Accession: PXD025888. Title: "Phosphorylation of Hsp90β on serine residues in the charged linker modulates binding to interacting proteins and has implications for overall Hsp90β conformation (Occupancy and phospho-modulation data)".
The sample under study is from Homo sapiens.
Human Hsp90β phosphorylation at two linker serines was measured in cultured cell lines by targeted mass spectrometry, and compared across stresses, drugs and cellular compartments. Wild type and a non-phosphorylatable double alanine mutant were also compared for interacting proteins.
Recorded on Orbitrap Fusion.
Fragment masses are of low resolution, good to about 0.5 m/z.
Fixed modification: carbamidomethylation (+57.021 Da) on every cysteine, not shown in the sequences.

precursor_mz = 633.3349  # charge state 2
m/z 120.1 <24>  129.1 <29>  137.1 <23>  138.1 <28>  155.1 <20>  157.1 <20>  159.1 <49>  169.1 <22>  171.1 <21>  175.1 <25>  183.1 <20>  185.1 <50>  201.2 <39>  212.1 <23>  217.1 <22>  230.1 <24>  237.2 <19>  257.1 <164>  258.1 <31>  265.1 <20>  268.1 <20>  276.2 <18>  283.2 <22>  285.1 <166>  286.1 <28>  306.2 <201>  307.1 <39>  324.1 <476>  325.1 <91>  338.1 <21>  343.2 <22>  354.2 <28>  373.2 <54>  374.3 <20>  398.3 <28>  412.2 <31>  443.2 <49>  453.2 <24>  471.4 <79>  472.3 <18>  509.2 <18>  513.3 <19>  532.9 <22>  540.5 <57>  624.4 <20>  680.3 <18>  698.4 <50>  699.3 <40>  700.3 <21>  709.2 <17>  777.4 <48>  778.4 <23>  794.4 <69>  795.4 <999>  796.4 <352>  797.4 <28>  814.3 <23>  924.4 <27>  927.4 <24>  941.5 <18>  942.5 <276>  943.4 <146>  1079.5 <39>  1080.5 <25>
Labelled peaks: {"y(1)": 185.1, "y(2)": 286.1, "y(3)": 343.2, "y(5)": 513.3, "y(7)": 698.4, "y(8)": 795.4, "y(8)²⁺": 398.3, "y(9)": 942.5, "y(10)": 1079.5, "b(3)": 324.1, "y(7)-H2O": 680.3, "y(8)-H2O": 777.4, "y(9)-H2O": 924.4, "b(2)-H2O": 169.1, "b(3)-H2O": 306.2, "b(4)-H2O": 453.2, "a(2)": 159.1, "a(4)": 443.2, "immonium F": 120.1, "y(8) 13C": 796.4, "y(9) 13C": 943.4, "y(10) 13C": 1080.5}
Candidate peptides:
#1 SVHFPGQAVGTR[Label:13C(6)15N(4)] (high, 99%)
PTMs: a heavy SILAC label on R12 | Calculated monoisotopic mass: 1264.6552 Da | Error: +0.0 ppm | Cleavages seen: 8 of 11 | From protein: Glutamine--fructose-6-phosphate aminotransferase [isomerizing] 1 (GFPT1, Q06210) | Taxon: Homo sapiens